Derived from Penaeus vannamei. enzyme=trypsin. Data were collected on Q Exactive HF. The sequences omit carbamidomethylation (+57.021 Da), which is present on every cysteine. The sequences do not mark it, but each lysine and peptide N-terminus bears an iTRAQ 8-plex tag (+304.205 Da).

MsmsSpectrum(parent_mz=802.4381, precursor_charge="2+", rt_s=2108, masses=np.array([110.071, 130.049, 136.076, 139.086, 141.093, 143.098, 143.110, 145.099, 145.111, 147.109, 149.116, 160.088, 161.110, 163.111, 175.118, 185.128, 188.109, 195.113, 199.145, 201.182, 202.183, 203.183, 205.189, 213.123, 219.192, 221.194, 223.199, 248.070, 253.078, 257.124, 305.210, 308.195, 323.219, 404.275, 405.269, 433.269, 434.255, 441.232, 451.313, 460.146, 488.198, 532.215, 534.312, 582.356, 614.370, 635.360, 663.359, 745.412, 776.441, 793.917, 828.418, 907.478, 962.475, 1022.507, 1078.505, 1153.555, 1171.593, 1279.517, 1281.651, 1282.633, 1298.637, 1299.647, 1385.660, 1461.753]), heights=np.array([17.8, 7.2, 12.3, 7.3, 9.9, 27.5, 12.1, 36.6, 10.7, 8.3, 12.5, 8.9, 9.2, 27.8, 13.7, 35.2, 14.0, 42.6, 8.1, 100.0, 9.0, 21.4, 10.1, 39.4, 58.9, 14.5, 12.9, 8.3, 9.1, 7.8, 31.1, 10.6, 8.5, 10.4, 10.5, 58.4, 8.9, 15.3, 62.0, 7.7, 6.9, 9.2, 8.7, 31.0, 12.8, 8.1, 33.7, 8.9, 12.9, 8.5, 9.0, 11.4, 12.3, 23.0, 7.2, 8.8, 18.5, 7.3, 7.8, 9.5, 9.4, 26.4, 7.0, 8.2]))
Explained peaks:
451.313,y1 +K
582.356,y2 +M
828.418,y4 +MD
1171.593,y7 +TEI
433.269,b1 +Q
534.312,b2 +T
663.359,b3 +E
776.441,b4 +I
907.478,b5 +M
1022.507,b6 +D
1153.555,b7 +M
405.269,a1
635.360,a3
793.917,parent-NH3++
305.210,tag ion
Ranked matches:
- QTEIMDMK, 99%
Formula: C54[13C]14H118N16[15N]2O21S2
Calculated monoisotopic mass: 1602.8571 Da
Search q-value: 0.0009
From protein: Putative charged multivesicular body protein 2a-like (C7M84_001461, A0A423TTP1)
Location: 124-131
Taxon: Penaeus vannamei
Residues the ladder does not order: none